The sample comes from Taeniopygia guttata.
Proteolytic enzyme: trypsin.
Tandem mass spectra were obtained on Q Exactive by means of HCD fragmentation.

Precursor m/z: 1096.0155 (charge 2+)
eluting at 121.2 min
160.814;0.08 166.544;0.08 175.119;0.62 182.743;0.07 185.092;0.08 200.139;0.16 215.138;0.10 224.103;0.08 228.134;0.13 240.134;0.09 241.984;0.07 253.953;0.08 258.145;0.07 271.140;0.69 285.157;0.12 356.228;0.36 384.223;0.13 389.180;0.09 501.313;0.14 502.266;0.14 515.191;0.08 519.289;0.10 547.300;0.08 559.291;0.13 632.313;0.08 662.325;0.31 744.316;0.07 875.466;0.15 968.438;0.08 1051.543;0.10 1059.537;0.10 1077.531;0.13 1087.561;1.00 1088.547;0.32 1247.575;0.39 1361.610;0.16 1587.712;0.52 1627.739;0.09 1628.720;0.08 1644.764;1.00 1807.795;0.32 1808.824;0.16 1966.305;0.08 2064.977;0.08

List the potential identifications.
{"VGNIYGPENC[+57.0215]PDTC[+57.0215]INIVR": "99%"}

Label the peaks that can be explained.
175.12 y_1
200.14 internal NI-CO
228.13 internal NI
271.14 b_3
285.16 internal GNI
356.23 a_4
384.22 b_4
501.31 y_4
875.47 y_7
1087.56 y_9
1247.58 y_10
1361.61 y_11
1587.71 y_13
1627.74 y_14-NH3
1644.76 y_14
1807.80 y_15

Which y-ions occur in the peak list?
y1, y4, y7, y9, y10, y11, y13, y14 and y15.

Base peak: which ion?
The peak at m/z 1644.764 comes from y_14, that is, the last 14 residues (GPENCPDTCINIVR), charge 1+.

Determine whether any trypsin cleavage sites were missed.
No missed cleavages.